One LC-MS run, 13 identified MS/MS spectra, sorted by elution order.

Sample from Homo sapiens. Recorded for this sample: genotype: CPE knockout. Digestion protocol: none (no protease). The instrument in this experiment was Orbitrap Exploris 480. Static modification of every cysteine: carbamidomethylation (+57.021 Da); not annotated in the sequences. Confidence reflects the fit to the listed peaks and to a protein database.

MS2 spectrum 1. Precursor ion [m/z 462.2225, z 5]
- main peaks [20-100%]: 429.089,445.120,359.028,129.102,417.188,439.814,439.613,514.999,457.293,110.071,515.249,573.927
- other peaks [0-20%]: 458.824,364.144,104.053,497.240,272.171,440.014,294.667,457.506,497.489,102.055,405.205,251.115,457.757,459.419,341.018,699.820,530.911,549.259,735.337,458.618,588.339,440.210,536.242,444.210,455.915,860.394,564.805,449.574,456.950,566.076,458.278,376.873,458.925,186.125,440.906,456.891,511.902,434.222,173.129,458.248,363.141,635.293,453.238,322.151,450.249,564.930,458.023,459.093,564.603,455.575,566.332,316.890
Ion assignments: 272.171 is y(2)+, 457.293 is y(4)+, 588.339 is y(5)+, 294.667 is y(5)++, 439.613 is y(21)^5, 251.115 is b(2)+, 322.151 is b(3)+, 511.902 is b(15)+++, 530.911 is b(16)+++, 860.394 is b(17)++, 573.927 is b(17)+++, 458.618 is parent-H2O^5, 458.824 is parent-NH3^5, 102.055 is E immonium, 104.053 is M immonium, 110.071 is H immonium, 439.814 is y(21)^5 isotope, 440.014 is y(21)^5 2nd isotope, 440.210 is y(21)^5 3rd isotope
Ranking:
* [+42.0106]-AHAPARCPSARGSGDGEMGKPR [90%]
Calculated monoisotopic mass: 2306.0757 Da
Share of listed intensity explained: 31%
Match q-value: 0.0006
Neutral mass: 2306.076 Da

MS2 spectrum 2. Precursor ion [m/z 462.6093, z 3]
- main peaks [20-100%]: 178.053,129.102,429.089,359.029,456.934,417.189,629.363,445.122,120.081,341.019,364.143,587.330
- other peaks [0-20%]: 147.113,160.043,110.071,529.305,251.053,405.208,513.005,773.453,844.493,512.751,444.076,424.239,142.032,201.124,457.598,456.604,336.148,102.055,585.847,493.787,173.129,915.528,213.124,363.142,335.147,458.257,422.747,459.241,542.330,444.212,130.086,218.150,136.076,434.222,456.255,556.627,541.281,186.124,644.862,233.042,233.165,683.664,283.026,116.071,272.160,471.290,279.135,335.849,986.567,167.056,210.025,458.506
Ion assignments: 147.113 is y(1)+, 218.150 is y(2)+, 773.453 is y(7)+, 844.493 is y(8)+, 422.747 is y(8)++, 915.528 is y(9)+, 986.567 is y(10)+, 493.787 is y(10)++, 529.305 is y(11)++, 585.847 is y(12)++, 629.363 is y(13)++, 471.290 is b(5)+, 542.330 is b(6)+, 129.102 is y(1)-H2O+, 130.086 is y(1)-NH3+, 201.124 is y(2)-NH3+, 456.604 is parent-H2O+++, 456.934 is parent-NH3+++, 272.160 is int(SLA), 102.055 is E immonium
Ranking:
* KSLAAAAGKQELAK [99%]
Calculated monoisotopic mass: 1384.8038 Da
Share of listed intensity explained: 33%
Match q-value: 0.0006
Neutral mass: 1384.806 Da

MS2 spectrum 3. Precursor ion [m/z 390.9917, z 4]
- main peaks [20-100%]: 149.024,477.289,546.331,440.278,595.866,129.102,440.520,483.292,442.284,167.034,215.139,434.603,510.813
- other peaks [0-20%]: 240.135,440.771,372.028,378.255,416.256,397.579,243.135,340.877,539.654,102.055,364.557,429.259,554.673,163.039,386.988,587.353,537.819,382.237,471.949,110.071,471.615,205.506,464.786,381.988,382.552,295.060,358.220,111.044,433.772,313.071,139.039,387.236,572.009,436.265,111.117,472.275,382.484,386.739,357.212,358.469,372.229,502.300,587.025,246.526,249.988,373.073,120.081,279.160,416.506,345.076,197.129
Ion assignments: 378.255 is y(6)++, 442.284 is y(7)++, 510.813 is y(8)++, 340.877 is y(8)+++, 546.331 is y(9)++, 364.557 is y(9)+++, 595.866 is y(10)++, 397.579 is y(10)+++, 440.278 is y(11)+++, 483.292 is y(12)+++, 243.135 is b(2)+, 433.772 is y(7)-NH3++, 502.300 is y(8)-NH3++, 537.819 is y(9)-NH3++, 587.353 is y(10)-NH3++, 215.139 is a(2)+, 386.739 is parent-NH3++++, 357.212 is int(EKV), 436.265 is int(KVAH), 102.055 is E immonium, 110.071 is H immonium, 386.988 is parent-NH3++++ isotope, 387.236 is parent-NH3++++ 2nd isotope
Ranking:
* LEKVAHQLQALRR-[-0.9840] [99%]
Calculated monoisotopic mass: 1559.9372 Da
Share of listed intensity explained: 45%
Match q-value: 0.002
Neutral mass: 1559.938 Da

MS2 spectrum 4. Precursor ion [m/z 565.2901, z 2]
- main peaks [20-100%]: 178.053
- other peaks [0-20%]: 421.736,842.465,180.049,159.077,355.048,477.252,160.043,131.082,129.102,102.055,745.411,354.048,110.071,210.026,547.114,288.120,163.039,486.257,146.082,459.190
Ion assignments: 745.411 is y(6)+, 842.465 is y(7)+, 421.736 is y(7)++, 486.257 is y(8)++, 159.077 is b(2)+, 288.120 is b(3)+, 477.252 is y(8)-H2O++, 131.082 is a(2)+, 102.055 is E immonium
Ranking:
* SAEPGWQAKR [90%]
Calculated monoisotopic mass: 1128.5676 Da
Share of listed intensity explained: 26%
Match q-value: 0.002
Neutral mass: 1128.566 Da

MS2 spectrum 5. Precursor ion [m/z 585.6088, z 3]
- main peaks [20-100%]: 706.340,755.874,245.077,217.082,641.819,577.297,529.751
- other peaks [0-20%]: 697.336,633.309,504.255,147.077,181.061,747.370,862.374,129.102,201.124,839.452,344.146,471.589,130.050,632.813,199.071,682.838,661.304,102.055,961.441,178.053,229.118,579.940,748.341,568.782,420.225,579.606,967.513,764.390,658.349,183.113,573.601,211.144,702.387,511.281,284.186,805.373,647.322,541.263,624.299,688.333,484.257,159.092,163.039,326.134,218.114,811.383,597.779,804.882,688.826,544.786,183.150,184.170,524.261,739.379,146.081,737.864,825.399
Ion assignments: 147.077 is y(1)+, 218.114 is y(2)+, 702.387 is y(6)+, 839.452 is y(7)+, 420.225 is y(7)++, 967.513 is y(8)+, 484.257 is y(8)++, 577.297 is y(9)++, 641.819 is y(10)++, 706.340 is y(11)++, 755.874 is y(12)++, 504.255 is y(12)+++, 245.077 is b(2)+, 344.146 is b(3)+, 804.882 is b(13)++, 130.050 is y(1)-NH3+, 568.782 is y(9)-NH3++, 632.813 is y(10)-H2O++, 633.309 is y(10)-NH3++, 697.336 is y(11)-H2O++, 811.383 is y(13)-H2O++, 326.134 is b(3)-H2O+, 217.082 is a(2)+, 579.606 is parent-H2O+++, 201.124 is int(EV-CO), 229.118 is int(EV), 102.055 is E immonium, 159.092 is W immonium, 579.940 is parent-H2O+++ isotope
Ranking:
* DEVEEWQHRAKEAQ [99%]
Calculated monoisotopic mass: 1753.8020 Da
Share of listed intensity explained: 74%
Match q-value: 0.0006
Neutral mass: 1753.805 Da

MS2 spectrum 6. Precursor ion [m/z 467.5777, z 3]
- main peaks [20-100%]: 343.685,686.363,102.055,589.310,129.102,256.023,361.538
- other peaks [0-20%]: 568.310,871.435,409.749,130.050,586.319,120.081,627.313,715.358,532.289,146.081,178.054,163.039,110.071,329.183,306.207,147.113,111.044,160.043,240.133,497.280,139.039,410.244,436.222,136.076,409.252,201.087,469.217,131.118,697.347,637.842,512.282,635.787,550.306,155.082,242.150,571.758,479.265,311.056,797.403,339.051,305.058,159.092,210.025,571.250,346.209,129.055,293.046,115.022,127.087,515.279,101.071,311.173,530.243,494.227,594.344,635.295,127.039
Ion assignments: 147.113 is y(1)+, 346.209 is y(3)+, 532.289 is y(4)+, 589.310 is y(5)+, 686.363 is y(6)+, 343.685 is y(6)++, 515.279 is b(5)+, 586.319 is b(6)+, 715.358 is b(7)+, 129.102 is y(1)-H2O+, 329.183 is y(3)-NH3+, 797.403 is y(7)-H2O+, 240.133 is b(2)-H2O+, 410.244 is b(4)-H2O+, 568.310 is b(6)-H2O+, 697.347 is b(7)-H2O+, 102.055 is a(1)+, 127.087 is int(PG-CO), 155.082 is int(PG), 201.087 is int(AE), 469.217 is int(PGWQ), 101.071 is Q immonium, 159.092 is W immonium
Ranking:
* EKGLSAEPGWQAK [99%]
Calculated monoisotopic mass: 1399.7096 Da
Share of listed intensity explained: 56%
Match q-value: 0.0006
Neutral mass: 1399.711 Da

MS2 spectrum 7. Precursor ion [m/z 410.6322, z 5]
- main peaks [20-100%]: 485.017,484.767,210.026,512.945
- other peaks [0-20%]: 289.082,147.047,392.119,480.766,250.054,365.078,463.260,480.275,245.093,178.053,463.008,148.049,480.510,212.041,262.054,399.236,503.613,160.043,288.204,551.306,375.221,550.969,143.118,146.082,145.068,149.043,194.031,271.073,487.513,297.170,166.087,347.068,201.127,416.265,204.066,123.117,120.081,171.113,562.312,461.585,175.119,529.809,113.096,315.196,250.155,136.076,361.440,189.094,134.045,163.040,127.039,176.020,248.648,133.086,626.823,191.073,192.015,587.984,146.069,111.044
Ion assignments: 175.119 is y(1)+, 288.204 is y(2)+, 416.265 is y(3)+, 201.127 is b(2)+, 461.585 is b(12)+++, 512.945 is b(14)+++, 587.984 is b(16)+++, 399.236 is y(3)-NH3+, 248.648 is y(4)-NH3++, 120.081 is F immonium, 136.076 is Y immonium
Ranking:
* LSFRARAYGFRGPGPQLR [90%]
Calculated monoisotopic mass: 2048.1180 Da
Share of listed intensity explained: 10%
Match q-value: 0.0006
Neutral mass: 2048.125 Da

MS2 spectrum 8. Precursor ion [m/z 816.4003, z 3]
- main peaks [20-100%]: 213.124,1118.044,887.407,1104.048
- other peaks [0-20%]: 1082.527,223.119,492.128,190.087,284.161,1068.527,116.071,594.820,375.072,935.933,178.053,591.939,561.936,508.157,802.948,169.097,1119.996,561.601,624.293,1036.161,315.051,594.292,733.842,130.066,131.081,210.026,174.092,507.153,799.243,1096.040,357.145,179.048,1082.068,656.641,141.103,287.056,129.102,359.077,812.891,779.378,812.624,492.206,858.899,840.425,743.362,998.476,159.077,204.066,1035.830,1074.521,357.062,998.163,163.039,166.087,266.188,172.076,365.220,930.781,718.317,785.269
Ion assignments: 116.071 is y(1)+, 213.124 is y(2)+, 284.161 is y(3)+, 743.362 is b(12)++, 858.899 is b(14)++, 887.407 is b(15)++, 935.933 is b(16)++, 1082.527 is b(19)++, 1118.044 is b(20)++, 365.220 is y(4)-H2O+, 141.103 is int(AP-CO), 169.097 is int(AP)
Ranking:
* FRCPPCTPERLAACGPPPVAPP [90%]
Calculated monoisotopic mass: 2446.1708 Da
Share of listed intensity explained: 59%
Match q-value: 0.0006
Neutral mass: 2446.179 Da

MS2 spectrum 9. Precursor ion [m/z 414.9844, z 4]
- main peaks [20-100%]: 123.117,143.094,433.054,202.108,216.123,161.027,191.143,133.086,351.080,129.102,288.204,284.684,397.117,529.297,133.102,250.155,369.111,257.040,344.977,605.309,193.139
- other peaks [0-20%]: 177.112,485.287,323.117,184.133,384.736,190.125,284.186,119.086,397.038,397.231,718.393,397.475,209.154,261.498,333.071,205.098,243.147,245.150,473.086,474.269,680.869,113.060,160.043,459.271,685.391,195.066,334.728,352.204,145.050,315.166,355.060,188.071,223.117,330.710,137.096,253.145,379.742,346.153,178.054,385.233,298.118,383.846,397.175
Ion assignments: 288.204 is y(2)+, 474.269 is y(4)+, 605.309 is y(5)+, 718.393 is y(6)+, 459.271 is y(8)++, 680.869 is y(12)++, 529.297 is y(14)+++
Ranking:
* APKSQDLAKIMADIR [90%]
Calculated monoisotopic mass: 1655.9029 Da
Share of listed intensity explained: 10%
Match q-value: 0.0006
Neutral mass: 1655.908 Da

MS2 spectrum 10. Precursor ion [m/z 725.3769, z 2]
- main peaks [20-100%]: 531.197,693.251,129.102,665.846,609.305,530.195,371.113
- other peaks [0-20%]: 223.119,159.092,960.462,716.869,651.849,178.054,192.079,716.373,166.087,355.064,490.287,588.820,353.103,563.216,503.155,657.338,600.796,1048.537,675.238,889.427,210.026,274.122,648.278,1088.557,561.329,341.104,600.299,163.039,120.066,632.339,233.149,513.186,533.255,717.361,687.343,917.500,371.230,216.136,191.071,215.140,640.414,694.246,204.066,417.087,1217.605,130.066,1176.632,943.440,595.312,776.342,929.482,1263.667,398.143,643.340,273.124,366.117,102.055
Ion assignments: 120.066 is y(1)+, 233.149 is y(2)+, 490.287 is y(4)+, 561.329 is y(5)+, 917.500 is y(8)+, 1048.537 is y(9)+, 1176.632 is y(10)+, 588.820 is y(10)++, 1263.667 is y(11)+, 632.339 is y(11)++, 274.122 is b(2)+, 533.255 is b(4)+, 648.278 is b(5)+, 776.342 is b(6)+, 889.427 is b(7)+, 960.462 is b(8)+, 1088.557 is b(9)+, 1217.605 is b(10)+, 609.305 is b(10)++, 665.846 is b(11)++, 102.055 is y(1)-H2O+, 215.140 is y(2)-H2O+, 943.440 is b(8)-NH3+, 600.299 is b(10)-H2O++, 600.796 is b(10)-NH3++, 657.338 is b(11)-NH3++, 716.373 is parent-H2O++, 716.869 is parent-NH3++, 371.230 is int(KEL), 159.092 is W immonium
Ranking:
* WSKMDQLAKELT [99%]
Calculated monoisotopic mass: 1448.7334 Da
Share of listed intensity explained: 39%
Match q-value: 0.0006
Neutral mass: 1448.739 Da

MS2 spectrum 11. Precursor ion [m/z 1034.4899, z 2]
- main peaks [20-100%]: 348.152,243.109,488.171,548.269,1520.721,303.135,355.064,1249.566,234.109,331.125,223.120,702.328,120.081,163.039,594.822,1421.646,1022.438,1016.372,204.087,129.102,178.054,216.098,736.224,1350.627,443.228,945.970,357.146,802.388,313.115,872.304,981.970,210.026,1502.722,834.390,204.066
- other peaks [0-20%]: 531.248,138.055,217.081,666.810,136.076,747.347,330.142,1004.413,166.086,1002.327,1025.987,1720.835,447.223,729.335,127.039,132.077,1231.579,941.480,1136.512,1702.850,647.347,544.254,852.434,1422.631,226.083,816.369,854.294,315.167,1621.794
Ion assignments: 234.109 is y(2)+, 348.152 is y(3)+, 447.223 is y(4)+, 548.269 is y(5)+, 647.347 is y(6)+, 747.347 is b(10)+, 834.390 is b(11)+, 1022.438 is b(13)+, 1249.566 is b(16)+, 1350.627 is b(17)+, 1421.646 is b(18)+, 1520.721 is b(19)+, 1621.794 is b(20)+, 1720.835 is b(21)+, 216.098 is y(2)-H2O+, 217.081 is y(2)-NH3+, 330.142 is y(3)-H2O+, 331.125 is y(3)-NH3+, 531.248 is y(5)-NH3+, 802.388 is y(8)-NH3+, 544.254 is b(7)-H2O+, 729.335 is b(10)-H2O+, 816.369 is b(11)-H2O+, 1004.413 is b(13)-H2O+, 1502.722 is b(19)-H2O+, 1702.850 is b(21)-H2O+, 1025.987 is parent-NH3++, 243.109 is int(NQ), 315.167 is int(TVN), 443.228 is int(TVNQ), 136.076 is Y immonium
Ranking:
* GGLGGGYGGASGMGGITAVTVNQS [90%]
Calculated monoisotopic mass: 2066.9691 Da
Share of listed intensity explained: 51%
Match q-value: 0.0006
Neutral mass: 2066.965 Da

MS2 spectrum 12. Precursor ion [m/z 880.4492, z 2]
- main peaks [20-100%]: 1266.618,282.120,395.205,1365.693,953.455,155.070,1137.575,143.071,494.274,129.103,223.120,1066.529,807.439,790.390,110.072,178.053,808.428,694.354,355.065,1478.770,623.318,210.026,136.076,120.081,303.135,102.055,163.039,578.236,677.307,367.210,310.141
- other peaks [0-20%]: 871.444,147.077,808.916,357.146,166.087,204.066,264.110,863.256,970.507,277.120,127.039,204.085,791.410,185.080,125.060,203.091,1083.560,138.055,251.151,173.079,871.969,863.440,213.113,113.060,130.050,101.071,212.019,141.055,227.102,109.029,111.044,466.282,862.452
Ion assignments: 578.236 is y(5)+, 677.307 is y(6)+, 790.390 is y(7)+, 953.455 is y(8)+, 1066.529 is y(9)+, 1137.575 is y(10)+, 1266.618 is y(11)+, 1365.693 is y(12)+, 1478.770 is y(13)+, 808.428 is y(14)++, 282.120 is b(3)+, 395.205 is b(4)+, 494.274 is b(5)+, 623.318 is b(6)+, 694.354 is b(7)+, 807.439 is b(8)+, 970.507 is b(9)+, 264.110 is b(3)-H2O+, 367.210 is a(4)+, 466.282 is a(5)+, 871.444 is parent-H2O++, 251.151 is int(HL), 102.055 is E immonium, 110.072 is H immonium, 136.076 is Y immonium
Ranking:
* GSHLVEALYLVCGERG [99%]
Calculated monoisotopic mass: 1758.8723 Da
Share of listed intensity explained: 56%
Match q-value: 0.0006
Neutral mass: 1758.884 Da

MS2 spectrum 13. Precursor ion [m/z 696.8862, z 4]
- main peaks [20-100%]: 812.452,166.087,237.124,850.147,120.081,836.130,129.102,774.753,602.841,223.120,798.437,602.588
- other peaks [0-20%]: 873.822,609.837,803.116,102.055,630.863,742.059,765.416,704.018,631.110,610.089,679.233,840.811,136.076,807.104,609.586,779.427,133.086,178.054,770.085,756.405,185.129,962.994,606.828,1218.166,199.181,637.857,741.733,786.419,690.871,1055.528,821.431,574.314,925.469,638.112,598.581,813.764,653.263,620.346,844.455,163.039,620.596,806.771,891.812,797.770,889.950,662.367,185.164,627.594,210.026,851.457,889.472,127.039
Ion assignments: 166.087 is y(1)+, 237.124 is y(2)+, 844.455 is y(15)++, 606.828 is b(10)++, 756.405 is b(13)++, 962.994 is b(16)++, 1055.528 is b(18)++, 741.733 is b(19)+++, 774.753 is b(20)+++, 1218.166 is b(21)++, 812.452 is b(21)+++, 850.147 is b(22)+++, 873.822 is b(23)+++, 185.129 is int(IA), 102.055 is E immonium, 120.081 is F immonium
Ranking:
* KSEIAHRFKDLGEEHFKGLVLIAF [90%]
Calculated monoisotopic mass: 2783.5123 Da
Share of listed intensity explained: 47%
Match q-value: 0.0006
Neutral mass: 2783.516 Da